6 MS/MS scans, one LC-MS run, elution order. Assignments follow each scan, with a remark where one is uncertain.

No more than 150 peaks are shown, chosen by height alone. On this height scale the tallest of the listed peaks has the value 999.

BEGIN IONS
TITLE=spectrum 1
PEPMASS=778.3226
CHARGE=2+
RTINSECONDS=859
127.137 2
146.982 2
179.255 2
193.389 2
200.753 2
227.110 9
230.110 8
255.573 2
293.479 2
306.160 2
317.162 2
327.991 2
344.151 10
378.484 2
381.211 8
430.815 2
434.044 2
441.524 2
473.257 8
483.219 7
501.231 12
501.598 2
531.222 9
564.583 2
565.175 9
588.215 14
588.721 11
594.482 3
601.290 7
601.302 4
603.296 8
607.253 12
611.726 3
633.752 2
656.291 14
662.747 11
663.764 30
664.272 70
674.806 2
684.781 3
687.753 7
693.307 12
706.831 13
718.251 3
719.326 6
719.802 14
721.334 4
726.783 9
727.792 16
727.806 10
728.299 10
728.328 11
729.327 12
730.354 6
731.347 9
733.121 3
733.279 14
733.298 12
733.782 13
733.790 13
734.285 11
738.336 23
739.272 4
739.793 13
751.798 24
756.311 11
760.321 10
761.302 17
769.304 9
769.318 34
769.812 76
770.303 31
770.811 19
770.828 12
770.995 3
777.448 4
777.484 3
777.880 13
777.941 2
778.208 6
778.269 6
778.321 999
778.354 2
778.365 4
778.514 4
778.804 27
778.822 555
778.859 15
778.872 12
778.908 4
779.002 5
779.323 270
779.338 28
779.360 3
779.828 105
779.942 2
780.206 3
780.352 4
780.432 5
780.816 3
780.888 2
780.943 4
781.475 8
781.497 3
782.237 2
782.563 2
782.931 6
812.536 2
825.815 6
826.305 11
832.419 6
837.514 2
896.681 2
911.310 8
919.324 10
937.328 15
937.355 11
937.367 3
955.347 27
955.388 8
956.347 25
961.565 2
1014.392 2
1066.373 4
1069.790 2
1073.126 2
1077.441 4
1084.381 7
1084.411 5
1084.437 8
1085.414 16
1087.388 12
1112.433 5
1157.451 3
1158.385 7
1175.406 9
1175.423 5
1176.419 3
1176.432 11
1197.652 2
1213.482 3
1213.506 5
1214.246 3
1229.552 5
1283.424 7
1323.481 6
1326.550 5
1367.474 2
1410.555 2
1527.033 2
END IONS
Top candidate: TQNKEESY[+79.9663]DFSK
Assignment confidence: 99%
Not ruled out: none
Monoisotopic mass: 1554.6239 Da
Explained intensity: 42%
Assignments: 230.11 b2, 344.15 b3, 381.21 y3, 501.23 internal NKEE, 588.22 b9++, 588.72 b9++ isotope, 601.29 b5, 663.76 y10++, 727.79 y11++, 728.30 y11++ isotope, 729.33 prec-H3PO4++, 739.27 y5, 769.32 prec-H2O++, 769.81 prec-NH3++, 778.32 prec++, 826.31 y6, 937.33 y7-H2O, 955.35 y7, 956.35 y7 isotope, 1066.37 y8-H2O, 1084.38 y8, 1158.39 b9-NH3, 1175.42 b9, 1176.42 b9 isotope

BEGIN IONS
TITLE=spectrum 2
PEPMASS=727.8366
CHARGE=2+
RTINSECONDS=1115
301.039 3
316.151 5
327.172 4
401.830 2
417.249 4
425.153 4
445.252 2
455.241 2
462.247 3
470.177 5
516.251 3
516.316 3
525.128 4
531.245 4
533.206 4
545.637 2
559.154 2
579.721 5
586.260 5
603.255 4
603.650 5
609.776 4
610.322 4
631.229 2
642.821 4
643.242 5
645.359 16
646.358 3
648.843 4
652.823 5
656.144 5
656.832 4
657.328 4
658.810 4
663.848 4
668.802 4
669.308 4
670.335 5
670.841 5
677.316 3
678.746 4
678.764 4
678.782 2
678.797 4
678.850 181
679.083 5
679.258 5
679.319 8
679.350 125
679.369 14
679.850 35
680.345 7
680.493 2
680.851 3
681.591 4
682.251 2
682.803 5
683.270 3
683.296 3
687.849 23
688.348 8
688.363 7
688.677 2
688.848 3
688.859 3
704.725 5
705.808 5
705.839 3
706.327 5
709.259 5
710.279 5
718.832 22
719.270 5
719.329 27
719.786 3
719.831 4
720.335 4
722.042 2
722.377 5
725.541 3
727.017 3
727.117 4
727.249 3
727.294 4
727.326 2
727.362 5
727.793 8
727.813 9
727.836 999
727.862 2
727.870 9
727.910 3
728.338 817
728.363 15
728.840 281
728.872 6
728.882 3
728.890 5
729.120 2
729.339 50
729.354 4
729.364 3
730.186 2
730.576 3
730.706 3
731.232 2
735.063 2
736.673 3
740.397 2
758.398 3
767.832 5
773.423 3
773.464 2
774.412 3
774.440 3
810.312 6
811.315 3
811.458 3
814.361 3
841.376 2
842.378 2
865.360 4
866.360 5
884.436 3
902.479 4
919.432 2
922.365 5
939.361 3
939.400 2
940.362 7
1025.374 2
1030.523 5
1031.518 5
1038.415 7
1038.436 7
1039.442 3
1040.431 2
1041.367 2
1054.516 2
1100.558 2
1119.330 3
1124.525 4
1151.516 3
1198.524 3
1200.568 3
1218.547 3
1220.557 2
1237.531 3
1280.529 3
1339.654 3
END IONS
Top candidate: TRS[+79.9663]QEQEVLER
Assignment confidence: 85%
Not ruled out: T[+79.9663]RSQEQEVLER - 10%
Monoisotopic mass: 1453.6562 Da
Explained intensity: 43%
Assignments (best match): 327.17 b3-H3PO4, 417.25 y3, 425.15 b3, 455.24 b4-H3PO4, 470.18 b7++, 516.32 y4, 645.36 y5, 646.36 y5 isotope, 668.80 y10-NH3++, 669.31 y10-NH3++ isotope, 677.32 y10++, 678.85 prec-H3PO4++, 682.25 b5, 718.83 prec-H2O++, 719.33 prec-NH3++, 719.83 prec-NH3++ isotope, 720.34 prec-NH3++ 2nd isotope, 727.84 prec++, 773.42 y6, 810.31 b6, 811.32 b6 isotope, 841.38 b7-H3PO4, 884.44 y7-H2O, 939.36 b7, 1030.52 y8, 1031.52 y8 isotope, 1038.42 b8, 1151.52 b9, 1280.53 b10

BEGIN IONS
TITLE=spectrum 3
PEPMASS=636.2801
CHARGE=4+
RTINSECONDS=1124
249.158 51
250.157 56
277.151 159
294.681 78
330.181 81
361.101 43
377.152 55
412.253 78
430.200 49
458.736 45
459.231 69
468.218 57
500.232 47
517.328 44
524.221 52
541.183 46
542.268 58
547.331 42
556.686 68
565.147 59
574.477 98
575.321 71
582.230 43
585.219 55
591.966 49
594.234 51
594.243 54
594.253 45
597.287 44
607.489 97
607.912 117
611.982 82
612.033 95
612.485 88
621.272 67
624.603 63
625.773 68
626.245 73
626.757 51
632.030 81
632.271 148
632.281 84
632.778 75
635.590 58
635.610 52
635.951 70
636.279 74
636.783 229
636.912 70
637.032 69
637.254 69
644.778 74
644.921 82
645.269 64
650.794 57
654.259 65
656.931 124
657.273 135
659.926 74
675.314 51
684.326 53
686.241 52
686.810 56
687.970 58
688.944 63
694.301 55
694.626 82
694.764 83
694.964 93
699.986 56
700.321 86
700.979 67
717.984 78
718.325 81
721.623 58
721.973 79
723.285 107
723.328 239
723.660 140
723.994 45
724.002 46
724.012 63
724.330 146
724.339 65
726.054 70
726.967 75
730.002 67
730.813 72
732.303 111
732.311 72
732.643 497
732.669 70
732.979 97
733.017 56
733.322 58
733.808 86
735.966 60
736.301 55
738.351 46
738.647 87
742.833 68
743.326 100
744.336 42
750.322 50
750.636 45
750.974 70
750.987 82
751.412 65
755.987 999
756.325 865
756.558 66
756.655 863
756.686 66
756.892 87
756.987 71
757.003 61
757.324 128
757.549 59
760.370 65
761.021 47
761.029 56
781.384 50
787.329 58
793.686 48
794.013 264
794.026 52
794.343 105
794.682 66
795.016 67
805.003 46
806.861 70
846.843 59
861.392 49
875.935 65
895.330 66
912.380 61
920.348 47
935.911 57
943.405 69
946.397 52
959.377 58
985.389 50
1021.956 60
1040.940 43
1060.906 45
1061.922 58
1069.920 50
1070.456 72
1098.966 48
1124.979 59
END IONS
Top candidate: YLANIEQQHGNSGRNSESES[+79.9663]NK
Assignment confidence: 45%
Not ruled out: YLANIEQQHGNSGRNSES[+79.9663]ESNK - 25%; YLANIEQQHGNSGRNS[+79.9663]ESESNK - 15%
Assignments (best match): 249.16 a2, 277.15 b2, 330.18 b3-H2O, 412.25 internal LANI, 575.32 b5, 594.23 y10++, 632.03 prec-NH3++++, 632.28 prec-NH3++++ isotope, 636.28 prec++++, 694.30 y18+++, 694.76 y12++, 723.29 y13++, 732.31 y19+++, 742.83 y14-H3PO4++, 755.99 y20+++, 756.33 y20+++ isotope, 756.66 y20+++ 2nd isotope, 756.99 y20+++ 3rd isotope, 793.69 y21+++, 794.03 y21+++ isotope, 806.86 y15-H3PO4++, 846.84 y15-H2O++, 1040.94 y18++, 1124.98 y20-NH3++

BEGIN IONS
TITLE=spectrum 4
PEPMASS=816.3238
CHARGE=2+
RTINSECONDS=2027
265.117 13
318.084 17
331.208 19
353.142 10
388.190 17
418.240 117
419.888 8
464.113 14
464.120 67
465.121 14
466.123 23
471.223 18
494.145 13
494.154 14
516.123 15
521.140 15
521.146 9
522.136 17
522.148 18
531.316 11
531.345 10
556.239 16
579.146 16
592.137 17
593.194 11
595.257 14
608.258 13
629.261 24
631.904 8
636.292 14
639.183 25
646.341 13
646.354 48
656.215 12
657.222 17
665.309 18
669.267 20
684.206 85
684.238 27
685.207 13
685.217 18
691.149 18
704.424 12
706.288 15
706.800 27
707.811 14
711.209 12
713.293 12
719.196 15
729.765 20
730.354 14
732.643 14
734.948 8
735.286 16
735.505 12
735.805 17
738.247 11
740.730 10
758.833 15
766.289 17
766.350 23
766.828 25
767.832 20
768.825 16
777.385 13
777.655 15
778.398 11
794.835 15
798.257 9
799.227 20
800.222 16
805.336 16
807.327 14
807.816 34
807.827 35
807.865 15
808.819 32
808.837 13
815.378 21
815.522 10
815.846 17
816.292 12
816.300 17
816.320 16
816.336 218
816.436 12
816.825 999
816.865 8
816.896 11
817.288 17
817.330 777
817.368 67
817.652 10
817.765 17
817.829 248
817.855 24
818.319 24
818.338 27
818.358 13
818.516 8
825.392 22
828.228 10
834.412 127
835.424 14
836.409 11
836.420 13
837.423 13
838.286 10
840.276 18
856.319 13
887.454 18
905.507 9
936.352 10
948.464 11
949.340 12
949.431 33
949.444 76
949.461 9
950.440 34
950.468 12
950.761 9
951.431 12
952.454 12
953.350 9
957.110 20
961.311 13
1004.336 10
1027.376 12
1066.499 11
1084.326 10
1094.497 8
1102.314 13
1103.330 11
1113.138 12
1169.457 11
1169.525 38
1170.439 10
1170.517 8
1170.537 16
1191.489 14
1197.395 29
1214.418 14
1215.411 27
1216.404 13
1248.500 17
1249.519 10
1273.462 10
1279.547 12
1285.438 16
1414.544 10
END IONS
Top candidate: YGYGY[+79.9663]NGMDLSVGR
Assignment confidence: 80%
Not ruled out: YGY[+79.9663]GYNGMDLSVGR - 5%
Assignments (best match): 331.21 y3, 418.24 y4, 464.12 internal YGY[+79.9663], 465.12 internal YGY[+79.9663] isotope, 521.14 internal GYGY[+79.9663], 531.32 y5, 646.35 y6, 656.22 a5, 684.21 b5, 685.21 b5 isotope, 706.29 y12++, 777.39 y7, 798.26 b6, 807.33 prec-H2O++, 807.82 prec-NH3++, 816.34 prec++, 834.41 y8, 948.46 y9, 1084.33 b9-NH3, 1191.49 y10, 1197.40 b10-NH3, 1214.42 b10, 1248.50 y11

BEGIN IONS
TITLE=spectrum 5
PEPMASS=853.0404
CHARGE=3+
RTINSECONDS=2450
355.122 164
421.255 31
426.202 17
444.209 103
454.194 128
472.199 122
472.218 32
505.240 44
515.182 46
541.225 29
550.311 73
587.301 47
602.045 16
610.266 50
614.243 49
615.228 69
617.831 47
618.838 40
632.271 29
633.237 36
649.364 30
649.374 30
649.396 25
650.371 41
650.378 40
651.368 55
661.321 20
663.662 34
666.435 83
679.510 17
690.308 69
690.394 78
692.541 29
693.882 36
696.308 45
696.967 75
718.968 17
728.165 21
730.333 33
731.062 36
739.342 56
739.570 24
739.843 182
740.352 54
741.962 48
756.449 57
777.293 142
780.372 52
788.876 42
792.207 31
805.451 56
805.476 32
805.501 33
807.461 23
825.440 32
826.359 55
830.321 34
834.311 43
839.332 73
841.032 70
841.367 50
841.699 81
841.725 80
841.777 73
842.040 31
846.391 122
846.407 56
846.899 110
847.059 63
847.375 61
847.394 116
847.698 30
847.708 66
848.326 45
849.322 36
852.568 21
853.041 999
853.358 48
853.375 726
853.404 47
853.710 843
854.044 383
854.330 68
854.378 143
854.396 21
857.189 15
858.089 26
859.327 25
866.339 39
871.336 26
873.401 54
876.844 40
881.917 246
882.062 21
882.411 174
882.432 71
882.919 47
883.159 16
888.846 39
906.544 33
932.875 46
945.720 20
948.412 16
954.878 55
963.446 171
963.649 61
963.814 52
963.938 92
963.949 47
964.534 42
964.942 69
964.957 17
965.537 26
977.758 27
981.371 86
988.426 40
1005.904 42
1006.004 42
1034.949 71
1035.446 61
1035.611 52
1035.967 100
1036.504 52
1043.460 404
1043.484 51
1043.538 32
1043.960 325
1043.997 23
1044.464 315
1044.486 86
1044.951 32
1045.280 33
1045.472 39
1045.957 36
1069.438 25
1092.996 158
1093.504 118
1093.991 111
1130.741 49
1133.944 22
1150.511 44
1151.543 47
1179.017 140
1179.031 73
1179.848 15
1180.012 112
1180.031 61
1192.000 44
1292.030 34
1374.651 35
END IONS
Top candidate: EAGDVC[+57.0215]YADVY[+79.9663]RDGTGVVEFVR
Assignment confidence: 99%
Not ruled out: none
Monoisotopic mass: 2556.0992 Da
Explained intensity: 59%
Assignments: 355.12 b4-H2O, 421.26 y3, 444.21 a5, 454.19 b5-H2O, 472.20 b5, 617.83 y11++, 649.36 y5, 730.33 y12-H2O++, 739.34 y12++, 777.29 b7-H2O, 780.37 y13-NH3++, 788.88 y13++, 805.45 y7, 846.39 y14++, 846.90 y14++ isotope, 847.38 prec-NH3+++, 847.39 y14++ 2nd isotope, 847.71 prec-NH3+++ isotope, 848.33 b8-H2O, 853.04 prec+++, 853.38 prec+++ isotope, 853.71 prec+++ 2nd isotope, 854.04 prec+++ 3rd isotope, 866.34 b8, 873.40 y15-NH3++, 876.84 b15++, 881.92 y15++, 882.41 y15++ isotope, 882.92 y15++ 2nd isotope, 954.88 b17++, 963.45 y16++, 981.37 b9, 1034.95 y17-NH3++, 1035.45 y17-NH3++ isotope, 1043.46 y17++, 1043.96 y17++ isotope, 1044.46 y17++ 2nd isotope, 1093.00 y18++, 1093.50 y18++ isotope, 1133.94 b20-NH3++, 1150.51 y19++, 1179.02 y20++, 1192.00 b21++

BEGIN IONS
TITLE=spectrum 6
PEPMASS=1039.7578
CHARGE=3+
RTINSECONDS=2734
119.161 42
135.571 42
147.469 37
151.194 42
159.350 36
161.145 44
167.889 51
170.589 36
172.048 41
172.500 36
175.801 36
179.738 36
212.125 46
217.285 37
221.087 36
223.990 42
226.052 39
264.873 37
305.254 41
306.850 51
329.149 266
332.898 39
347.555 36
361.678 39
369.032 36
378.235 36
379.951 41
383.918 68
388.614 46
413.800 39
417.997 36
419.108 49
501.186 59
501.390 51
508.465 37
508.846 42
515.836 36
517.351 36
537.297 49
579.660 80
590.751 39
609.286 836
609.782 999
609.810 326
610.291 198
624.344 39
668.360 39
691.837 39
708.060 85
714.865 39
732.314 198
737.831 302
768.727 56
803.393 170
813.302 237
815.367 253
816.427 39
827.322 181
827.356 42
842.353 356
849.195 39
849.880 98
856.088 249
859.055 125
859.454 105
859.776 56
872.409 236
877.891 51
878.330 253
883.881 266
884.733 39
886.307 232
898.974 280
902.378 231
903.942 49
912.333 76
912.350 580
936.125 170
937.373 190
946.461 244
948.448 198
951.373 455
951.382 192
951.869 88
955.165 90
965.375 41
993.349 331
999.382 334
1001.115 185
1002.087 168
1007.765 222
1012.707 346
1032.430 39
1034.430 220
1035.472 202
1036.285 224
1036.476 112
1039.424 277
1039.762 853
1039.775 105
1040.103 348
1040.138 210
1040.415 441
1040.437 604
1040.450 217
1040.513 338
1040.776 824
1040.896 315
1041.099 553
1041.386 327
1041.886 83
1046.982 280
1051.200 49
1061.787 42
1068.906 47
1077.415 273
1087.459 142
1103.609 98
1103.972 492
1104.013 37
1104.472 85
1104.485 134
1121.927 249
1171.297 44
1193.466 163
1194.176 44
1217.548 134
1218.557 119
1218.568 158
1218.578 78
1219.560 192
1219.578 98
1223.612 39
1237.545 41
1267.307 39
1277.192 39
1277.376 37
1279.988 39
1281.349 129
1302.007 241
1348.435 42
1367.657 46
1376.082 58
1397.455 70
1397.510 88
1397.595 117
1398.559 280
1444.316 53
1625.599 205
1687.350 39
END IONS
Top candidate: AIGS[+79.9663]GESETPPST[+79.9663]PTAQEPSSSGGFEFFR
Assignment confidence: 15%
Not ruled out: AIGSGES[+79.9663]ETPPST[+79.9663]PTAQEPSSSGGFEFFR - 10%; AIGSGESET[+79.9663]PPST[+79.9663]PTAQEPSSSGGFEFFR - 10%; AIGS[+79.9663]GESETPPS[+79.9663]TPTAQEPSSSGGFEFFR - 5%
Assignments (best match): 609.29 y11++, 609.78 y11++ isotope, 737.83 y13++, 815.37 y15-NH3++, 872.41 y16++, 912.33 b9, 1039.76 prec+++, 1040.10 prec+++ isotope, 1040.44 prec+++ 2nd isotope, 1040.78 prec+++ 3rd isotope, 1193.47 b12, 1217.55 y11, 1218.56 y11 isotope, 1625.60 b16-H2O

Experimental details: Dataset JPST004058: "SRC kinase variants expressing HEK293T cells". Species: Homo sapiens. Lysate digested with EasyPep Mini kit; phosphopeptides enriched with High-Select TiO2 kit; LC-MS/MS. Recorded for this sample: strain: HEK293T; material: cell lysate; extract: TiO2 phosphopeptide enrichment. Cleaved with trypsin.